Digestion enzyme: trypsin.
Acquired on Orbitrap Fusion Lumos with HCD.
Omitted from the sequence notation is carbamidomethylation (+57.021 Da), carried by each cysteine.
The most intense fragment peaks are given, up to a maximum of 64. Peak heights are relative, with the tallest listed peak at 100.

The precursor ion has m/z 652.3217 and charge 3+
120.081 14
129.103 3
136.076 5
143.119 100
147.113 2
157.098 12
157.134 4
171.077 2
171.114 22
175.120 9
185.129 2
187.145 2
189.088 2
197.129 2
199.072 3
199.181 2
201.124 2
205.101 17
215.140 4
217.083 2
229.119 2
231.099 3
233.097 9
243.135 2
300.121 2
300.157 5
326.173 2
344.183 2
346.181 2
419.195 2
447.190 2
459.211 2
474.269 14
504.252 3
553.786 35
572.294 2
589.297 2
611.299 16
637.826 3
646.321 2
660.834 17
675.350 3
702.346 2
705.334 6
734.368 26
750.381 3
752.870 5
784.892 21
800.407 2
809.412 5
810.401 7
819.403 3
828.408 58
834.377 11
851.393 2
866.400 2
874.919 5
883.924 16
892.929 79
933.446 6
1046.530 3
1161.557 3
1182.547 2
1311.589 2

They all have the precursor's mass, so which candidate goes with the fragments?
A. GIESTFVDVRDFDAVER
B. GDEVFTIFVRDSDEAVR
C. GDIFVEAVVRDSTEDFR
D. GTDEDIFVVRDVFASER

A fits best. Number of matched b and y ions: 13 for A, 4 for B, 1 for C and 1 for D.

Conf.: 0.99
Marked peaks: {"Imm-F": 120.081, "a2": 143.119, "ST-H2O internal": 171.077, "b2": 171.114, "y1": 175.120, "ST internal": 189.088, "ES-H2O internal": 199.072, "VE-CO internal": 201.124, "IE-CO internal": 215.140, "ES internal": 217.083, "VE internal": 229.119, "IE internal": 243.135, "b3": 300.157, "y4": 474.269, "y8++": 504.252, "y9++": 553.786, "y5": 589.297, "y10++": 611.299, "precursor-H2O+++": 646.321, "y11++": 660.834, "y13++": 784.892, "y14-H2O++": 819.403, "y14++": 828.408, "y7": 851.393, "y15-H2O++": 883.924, "y15++": 892.929}